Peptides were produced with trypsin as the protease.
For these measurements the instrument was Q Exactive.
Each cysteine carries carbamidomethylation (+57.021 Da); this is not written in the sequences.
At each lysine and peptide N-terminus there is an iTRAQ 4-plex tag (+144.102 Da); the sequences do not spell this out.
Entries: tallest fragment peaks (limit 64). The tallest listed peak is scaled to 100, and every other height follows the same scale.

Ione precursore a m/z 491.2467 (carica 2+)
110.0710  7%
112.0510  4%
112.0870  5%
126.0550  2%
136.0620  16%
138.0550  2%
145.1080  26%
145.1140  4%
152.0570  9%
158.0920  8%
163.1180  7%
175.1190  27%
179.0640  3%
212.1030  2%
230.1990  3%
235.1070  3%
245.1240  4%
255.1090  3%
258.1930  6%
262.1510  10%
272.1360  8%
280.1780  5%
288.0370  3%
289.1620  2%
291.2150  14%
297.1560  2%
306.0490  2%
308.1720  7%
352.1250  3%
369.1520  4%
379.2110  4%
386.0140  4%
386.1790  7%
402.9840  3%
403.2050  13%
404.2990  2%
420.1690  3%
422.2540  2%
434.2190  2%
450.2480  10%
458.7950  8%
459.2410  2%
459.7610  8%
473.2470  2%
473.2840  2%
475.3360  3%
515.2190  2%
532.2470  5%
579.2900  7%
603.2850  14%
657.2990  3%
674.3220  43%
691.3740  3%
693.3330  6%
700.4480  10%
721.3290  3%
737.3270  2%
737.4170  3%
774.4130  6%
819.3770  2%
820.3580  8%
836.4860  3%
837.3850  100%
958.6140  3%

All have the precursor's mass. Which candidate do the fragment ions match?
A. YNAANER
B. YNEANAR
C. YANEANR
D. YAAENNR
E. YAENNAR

The answer is D, YAAENNR.

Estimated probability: 0.99
Matched peaks: 674.3220: y6; 175.1190: y1; 145.1080: intact tag; 603.2850: y5; 403.2050: y3; 450.2480: b3; 272.1360: y2-NH3; 158.0920: y1-NH3; 579.2900: b4; 308.1720: b1; 386.1790: y3-NH3; 693.3330: b5; 280.1780: a1; 532.2470: y4; 112.0870: immonium R-NH3; 379.2110: b2; 657.2990: y6-NH3; 289.1620: y2; 422.2540: a3; 515.2190: y4-NH3